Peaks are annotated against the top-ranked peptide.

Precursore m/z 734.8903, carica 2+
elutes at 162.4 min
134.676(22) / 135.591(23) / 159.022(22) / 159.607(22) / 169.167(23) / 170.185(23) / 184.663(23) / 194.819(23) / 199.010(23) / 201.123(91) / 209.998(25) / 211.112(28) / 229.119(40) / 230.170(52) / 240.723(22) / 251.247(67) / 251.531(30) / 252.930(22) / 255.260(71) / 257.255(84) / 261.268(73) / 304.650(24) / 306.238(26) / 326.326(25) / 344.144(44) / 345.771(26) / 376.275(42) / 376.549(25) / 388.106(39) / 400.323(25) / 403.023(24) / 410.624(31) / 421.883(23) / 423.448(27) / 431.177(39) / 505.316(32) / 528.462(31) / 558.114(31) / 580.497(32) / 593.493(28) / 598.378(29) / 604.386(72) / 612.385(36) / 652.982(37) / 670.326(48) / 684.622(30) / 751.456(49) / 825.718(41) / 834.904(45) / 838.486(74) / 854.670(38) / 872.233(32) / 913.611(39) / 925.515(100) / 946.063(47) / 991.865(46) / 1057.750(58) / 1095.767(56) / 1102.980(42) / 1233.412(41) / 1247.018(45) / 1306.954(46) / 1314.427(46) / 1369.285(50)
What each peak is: 376.275 y(1); 505.316 y(2); 604.386 y(3); 751.456 y(4); 838.486 y(5); 925.515 y(6); 229.119 b(2); 344.144 b(3); 431.177 b(4); 211.112 b(2)-H2O; 201.123 a(2); 230.170 intact tag
Matches:
* DLDSLSSFVEK[TMT6plex] [99%]
Modifications: a TMT 6/10/11-plex tag on K11
Chemical formula: C62[13C]4H106N13[15N]O23
Monoisotopic mass: 1467.7660 Da
Bonds covered: 9 of 10
Precursor neutral mass: 1467.766 Da
Order not fixed by the main ion series: D1-L2

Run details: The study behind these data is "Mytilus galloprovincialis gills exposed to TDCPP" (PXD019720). organism=Mytilus galloprovincialis. The sample: run type: fraction series; material: gills; mixed conditions: control, solvent control (acetone) and TDCPP 10 µg/L at 7 and 28 days; extract: high pH reversed-phase peptide fraction; fraction: fraction 3. Enzyme used for proteolysis: trypsin. Which instrument? LTQ Orbitrap Elite.